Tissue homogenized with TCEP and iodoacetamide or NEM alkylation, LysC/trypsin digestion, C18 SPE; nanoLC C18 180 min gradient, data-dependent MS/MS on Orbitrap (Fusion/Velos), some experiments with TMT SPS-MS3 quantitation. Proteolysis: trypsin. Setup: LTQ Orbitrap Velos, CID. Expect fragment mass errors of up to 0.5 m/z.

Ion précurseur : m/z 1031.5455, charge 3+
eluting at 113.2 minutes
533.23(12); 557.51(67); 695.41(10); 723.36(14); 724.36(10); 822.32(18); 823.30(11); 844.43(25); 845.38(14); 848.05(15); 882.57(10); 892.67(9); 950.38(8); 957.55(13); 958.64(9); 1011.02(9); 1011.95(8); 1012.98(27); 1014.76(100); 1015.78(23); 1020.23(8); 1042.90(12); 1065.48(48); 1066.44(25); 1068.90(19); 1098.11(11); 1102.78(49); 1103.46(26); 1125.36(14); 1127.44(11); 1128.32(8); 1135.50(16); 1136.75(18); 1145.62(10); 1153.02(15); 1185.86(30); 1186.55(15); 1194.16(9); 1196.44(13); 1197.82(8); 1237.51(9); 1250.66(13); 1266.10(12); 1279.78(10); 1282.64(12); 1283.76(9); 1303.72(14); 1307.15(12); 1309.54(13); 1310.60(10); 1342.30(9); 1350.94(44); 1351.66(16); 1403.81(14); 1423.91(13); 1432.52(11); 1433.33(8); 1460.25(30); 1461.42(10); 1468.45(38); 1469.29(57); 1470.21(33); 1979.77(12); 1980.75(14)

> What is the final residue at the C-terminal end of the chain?
R, that is, arginine.

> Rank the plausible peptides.
(tmt)-YSNEVQDMILSNAVADRIPIAMSGIR
Assignment confidence: confident

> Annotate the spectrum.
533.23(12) ?; 557.51(67) y10(2+); 695.41(10) a4; 723.36(14) b4; 724.36(10) ?; 822.32(18) b5; 823.30(11) b5 iso1; 844.43(25) y8; 845.38(14) y8 iso1; 848.05(15) b13(2+); 882.57(10) ?; 892.67(9) y17(2+); 950.38(8) b6; 957.55(13) y9; 958.64(9) y9 iso1; 1011.02(9) ?; 1011.95(8) ?; 1012.98(27) ?; 1014.76(100) y19(2+); 1015.78(23) ?; 1020.23(8) ?; 1042.90(12) ?; 1065.48(48) b7; 1066.44(25) b7 iso1; 1068.90(19) b17(2+); 1098.11(11) ?; 1102.78(49) ?; 1103.46(26) ?; 1125.36(14) b18(2+); 1127.44(11) ?; 1128.32(8) ?; 1135.50(16) ?; 1136.75(18) ?; 1145.62(10) ?; 1153.02(15) ?; 1185.86(30) y22(2+); 1186.55(15) ?; 1194.16(9) ?; 1196.44(13) b8; 1197.82(8) ?; 1237.51(9) ?; 1250.66(13) ?; 1266.10(12) b21(2+); 1279.78(10) ?; 1282.64(12) y12-NH3; 1283.76(9) y12-NH3 iso1; 1303.72(14) ?; 1307.15(12) y24(2+); 1309.54(13) b9; 1310.60(10) b9 iso1; 1342.30(9) ?; 1350.94(44) y25(2+); 1351.66(16) ?; 1403.81(14) ?; 1423.91(13) ?; 1432.52(11) ?; 1433.33(8) ?; 1460.25(30) ?; 1461.42(10) ?; 1468.45(38) ?; 1469.29(57) ?; 1470.21(33) ?; 1979.77(12) b16; 1980.75(14) b16 iso1

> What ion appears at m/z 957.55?
Ion y9 is the peak at m/z 957.55: the last 9 residues (IPIAMSGIR), charge 1+.

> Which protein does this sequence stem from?
Stalled ribosome sensor GCN1 (Gcn1, E9PVA8), residues 2505 to 2530.

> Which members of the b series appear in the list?
b4, b5, b6, b7, b8, b9, b13, b16, b17, b18 and b21.

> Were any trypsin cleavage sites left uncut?
1: after R17.